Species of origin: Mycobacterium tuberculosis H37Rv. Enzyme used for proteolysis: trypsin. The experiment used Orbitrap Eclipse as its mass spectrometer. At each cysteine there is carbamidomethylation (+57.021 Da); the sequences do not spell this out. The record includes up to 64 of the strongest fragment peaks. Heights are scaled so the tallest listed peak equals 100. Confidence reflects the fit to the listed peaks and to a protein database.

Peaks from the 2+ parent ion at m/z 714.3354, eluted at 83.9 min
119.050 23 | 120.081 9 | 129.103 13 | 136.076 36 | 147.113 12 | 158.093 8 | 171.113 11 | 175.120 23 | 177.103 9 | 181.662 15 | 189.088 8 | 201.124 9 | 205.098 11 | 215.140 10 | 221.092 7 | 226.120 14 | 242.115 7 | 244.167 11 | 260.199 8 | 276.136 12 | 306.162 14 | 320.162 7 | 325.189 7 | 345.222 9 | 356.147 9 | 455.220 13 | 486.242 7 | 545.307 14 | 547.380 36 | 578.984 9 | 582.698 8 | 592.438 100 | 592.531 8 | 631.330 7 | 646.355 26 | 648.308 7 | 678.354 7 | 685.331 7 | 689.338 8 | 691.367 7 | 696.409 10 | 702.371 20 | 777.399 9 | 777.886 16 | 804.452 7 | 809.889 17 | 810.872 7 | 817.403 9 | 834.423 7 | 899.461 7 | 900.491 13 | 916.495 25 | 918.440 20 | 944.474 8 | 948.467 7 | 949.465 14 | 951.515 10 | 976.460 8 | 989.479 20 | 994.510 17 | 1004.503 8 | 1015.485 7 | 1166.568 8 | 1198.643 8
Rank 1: GFAYATDAPLDMR - 99%
Modifications: none
Molecular formula: C63H94N16O20S
Calculated monoisotopic mass: 1426.6551 Da
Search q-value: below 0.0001
Source protein: Ribosomal RNA small subunit methyltransferase H (rsmH, P9WJP1)
Position in protein: 185-197
Neutral mass: 1426.656 Da
Fragment matches:
ion	m/z
immonium F	120.081
immonium Y	136.076
y1-NH3	158.093
y1	175.120
a2	177.103
b2	205.098
b3	276.136
y2	306.162
y9-H2O^2	486.242
y5	631.330
y6-NH3	685.331
y6	702.371
y7	817.403
y8	918.440
y9	989.479